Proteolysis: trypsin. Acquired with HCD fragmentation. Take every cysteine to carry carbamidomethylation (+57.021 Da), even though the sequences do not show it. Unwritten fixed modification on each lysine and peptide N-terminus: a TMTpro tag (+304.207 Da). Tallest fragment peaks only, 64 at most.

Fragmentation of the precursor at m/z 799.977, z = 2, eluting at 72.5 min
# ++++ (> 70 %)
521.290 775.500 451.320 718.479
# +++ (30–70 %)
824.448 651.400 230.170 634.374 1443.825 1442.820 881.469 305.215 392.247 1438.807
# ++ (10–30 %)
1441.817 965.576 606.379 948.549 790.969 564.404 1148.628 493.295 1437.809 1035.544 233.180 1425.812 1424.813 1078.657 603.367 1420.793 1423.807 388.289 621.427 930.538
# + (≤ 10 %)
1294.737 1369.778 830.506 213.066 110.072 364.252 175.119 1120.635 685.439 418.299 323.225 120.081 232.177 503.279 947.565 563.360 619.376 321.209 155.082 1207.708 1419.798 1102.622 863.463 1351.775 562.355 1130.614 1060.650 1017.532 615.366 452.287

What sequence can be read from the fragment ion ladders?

The precursor at m/z 799.977, charge 2+, has a neutral mass of 1597.939 Da.

Reading the y ions from the C-terminus, with water plus a proton (19.018) as the start:
y1 451.320: +432.302 = K(+304.21)
y2 564.404: +113.084 = L/I
y ion 965.576: +401.172 = an unassigned stretch
y ion 1078.657: +113.081 = L/I
y ion 1207.708: +129.051 = E
MH+ exceeds the last y ion by 391.24, corresponding to S with the terminal +304.21

The b ladder begins at 1.007 (a proton) and is read from the N-terminus:
b1 392.247: +391.240 = S with the terminal +304.21
b2 521.290: +129.043 = E
b3 634.374: +113.084 = L/I
b ion 1035.544: +401.170 = an unassigned stretch
b ion 1148.628: +113.084 = L/I
What is left from the last b ion to MH+ less water: 432.31 = K(+304.21)

What the steps support is SEL(401.170 Da)LK; they leave the rest open. Leu and Ile weigh the same, so both are written L.

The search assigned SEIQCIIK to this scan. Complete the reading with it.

Gap 401.170 -> QC(cam)I (401.173)
Whole peptide: calculated 1597.936 Da, measured 1597.939.

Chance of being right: 90%
Peak annotations: 521.290 -> b2+, 451.320 -> y1+, 634.374 -> b3+, 305.215 -> cleaved tag, 392.247 -> b1+, 965.576 -> y5+, 606.379 -> a3+, 948.549 -> y5-NH3+, 790.969 -> prec-H2O++, 564.404 -> y2+, 1148.628 -> b7+, 493.295 -> a2+, 1035.544 -> b6+, 1078.657 -> y6+, 364.252 -> a1+, 1120.635 -> a7+, 503.279 -> b2-H2O+, 1207.708 -> y7+, 1130.614 -> b7-H2O+, 1017.532 -> b6-H2O+